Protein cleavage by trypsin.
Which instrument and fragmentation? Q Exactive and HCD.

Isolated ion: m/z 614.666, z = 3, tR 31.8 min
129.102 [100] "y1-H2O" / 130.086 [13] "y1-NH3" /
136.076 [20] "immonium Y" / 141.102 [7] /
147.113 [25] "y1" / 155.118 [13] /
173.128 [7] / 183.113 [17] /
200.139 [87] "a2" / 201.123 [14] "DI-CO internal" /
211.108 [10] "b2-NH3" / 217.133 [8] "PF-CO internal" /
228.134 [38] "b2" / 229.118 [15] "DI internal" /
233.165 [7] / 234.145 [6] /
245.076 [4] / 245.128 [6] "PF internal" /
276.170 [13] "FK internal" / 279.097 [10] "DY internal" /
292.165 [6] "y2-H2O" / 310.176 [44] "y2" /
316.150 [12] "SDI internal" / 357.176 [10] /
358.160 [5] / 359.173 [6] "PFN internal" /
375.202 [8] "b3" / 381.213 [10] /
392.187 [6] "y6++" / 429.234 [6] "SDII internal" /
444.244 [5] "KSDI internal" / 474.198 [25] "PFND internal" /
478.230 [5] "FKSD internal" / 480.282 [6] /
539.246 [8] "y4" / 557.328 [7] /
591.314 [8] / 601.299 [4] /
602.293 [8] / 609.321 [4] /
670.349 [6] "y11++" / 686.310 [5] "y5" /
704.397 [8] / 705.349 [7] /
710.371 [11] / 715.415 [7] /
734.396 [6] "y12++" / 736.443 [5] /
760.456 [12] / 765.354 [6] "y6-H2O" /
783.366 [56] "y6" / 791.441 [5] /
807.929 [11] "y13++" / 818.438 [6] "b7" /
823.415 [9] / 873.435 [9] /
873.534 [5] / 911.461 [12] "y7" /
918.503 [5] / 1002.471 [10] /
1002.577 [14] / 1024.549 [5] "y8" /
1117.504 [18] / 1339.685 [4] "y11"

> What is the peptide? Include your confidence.
* NIFKSDIIKPFNDYK	99%

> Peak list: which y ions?
y1, y2, y4, y5, y6, y7, y8, y11, y12 and y13.

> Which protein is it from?
Exported protein, putative phage protein (VSAL_I1922, B6EGM7), residues 59 to 73.